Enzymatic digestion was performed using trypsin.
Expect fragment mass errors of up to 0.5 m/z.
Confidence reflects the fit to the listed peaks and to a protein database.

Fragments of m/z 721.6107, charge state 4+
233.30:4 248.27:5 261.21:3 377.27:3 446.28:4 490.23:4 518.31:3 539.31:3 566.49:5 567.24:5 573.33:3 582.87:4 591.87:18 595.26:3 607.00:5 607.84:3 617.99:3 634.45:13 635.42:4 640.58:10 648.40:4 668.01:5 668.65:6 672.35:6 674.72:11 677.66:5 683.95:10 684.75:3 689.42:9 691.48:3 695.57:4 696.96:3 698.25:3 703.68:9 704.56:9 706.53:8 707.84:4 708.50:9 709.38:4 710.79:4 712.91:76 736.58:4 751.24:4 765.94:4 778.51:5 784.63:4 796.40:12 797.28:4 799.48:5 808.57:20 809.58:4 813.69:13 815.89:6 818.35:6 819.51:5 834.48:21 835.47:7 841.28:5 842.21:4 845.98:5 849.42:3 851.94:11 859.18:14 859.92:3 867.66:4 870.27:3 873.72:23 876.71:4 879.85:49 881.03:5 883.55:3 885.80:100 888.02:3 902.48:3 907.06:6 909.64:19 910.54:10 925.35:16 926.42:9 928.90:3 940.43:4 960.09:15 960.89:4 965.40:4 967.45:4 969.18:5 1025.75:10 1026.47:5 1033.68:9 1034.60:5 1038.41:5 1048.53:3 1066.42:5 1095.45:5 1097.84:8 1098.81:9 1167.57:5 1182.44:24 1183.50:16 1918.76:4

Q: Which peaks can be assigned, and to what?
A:
y2: 248.27
y3: 377.27
b4: 446.28
y4: 490.23
y6: 634.45
y6 isotope: 635.42
y19^3 or b19-18^3: 640.58
y13^2: 668.01
b7-17: 672.35
b7: 689.42
y14^2: 736.58
y16^2: 808.57
y24^3: 813.69
b8: 818.35
y8: 834.48
y8 isotope: 835.47
y25^3: 851.94
y17^2: 859.18
b26^3: 879.85
y26^3: 885.80
y18^2: 909.64
b18^2: 940.43
y19^2 or b19-18^2: 960.09
b9: 965.40
b19^2: 969.18
b20^2: 1025.75
y20^2: 1033.68
b10-18: 1048.53
b10: 1066.42
y21^2: 1097.84
b11: 1167.57

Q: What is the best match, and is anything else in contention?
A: TKTDSGVEFTTTGSHSDKGIISGSLETK, probability 99%

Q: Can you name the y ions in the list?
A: y2, y3, y4, y6, y8, y13, y14, y16, y17, y18, y20, y21, y24, y25 and y26.

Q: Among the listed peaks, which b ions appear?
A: b4, b7, b8, b9, b10, b11, b18, b19, b20 and b26.

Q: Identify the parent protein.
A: Voltage-dependent anion-selective channel protein 2 (CGI_10008722, K1QXY2), residues 68 to 95 (not unique: other genes encoding it, 1).